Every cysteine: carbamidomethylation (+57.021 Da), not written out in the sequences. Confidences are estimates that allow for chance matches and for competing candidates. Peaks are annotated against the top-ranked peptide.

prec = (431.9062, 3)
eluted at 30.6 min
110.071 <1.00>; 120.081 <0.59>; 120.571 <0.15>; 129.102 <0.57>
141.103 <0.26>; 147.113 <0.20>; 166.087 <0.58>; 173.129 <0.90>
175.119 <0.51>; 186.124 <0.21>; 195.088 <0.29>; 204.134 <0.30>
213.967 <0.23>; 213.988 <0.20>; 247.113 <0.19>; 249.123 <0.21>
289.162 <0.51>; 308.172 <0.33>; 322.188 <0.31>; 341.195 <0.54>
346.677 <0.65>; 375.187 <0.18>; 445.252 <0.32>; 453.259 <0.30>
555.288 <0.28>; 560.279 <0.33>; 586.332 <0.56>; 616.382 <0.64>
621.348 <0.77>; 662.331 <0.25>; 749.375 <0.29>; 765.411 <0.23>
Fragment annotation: 175.12 (y1+); 289.16 (y3+); 445.25 (y5+); 560.28 (y6+); 453.26 (b5+); 621.35 (b7+); 308.17 (b3-NH3+)
Sequence: RPAGAPAIDGVGGR (good, 90%)
PTMs: none
Chemical formula: C54H92N20O17
Calculated mass: 1292.6949 Da
Error: +1.4 ppm
Bonds covered: 6 of 13
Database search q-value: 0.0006
Order not fixed by the main ion series: R1-A5, P6-A7, G10-V11

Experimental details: The biological source of the sample is Microbacterium sp. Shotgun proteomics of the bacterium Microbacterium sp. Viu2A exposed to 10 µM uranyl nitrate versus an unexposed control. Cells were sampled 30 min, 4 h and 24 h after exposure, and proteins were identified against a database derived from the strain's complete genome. The sample: strain: Viu2A. Digestion was done with trypsin. The instrument in this experiment was Q Exactive HF.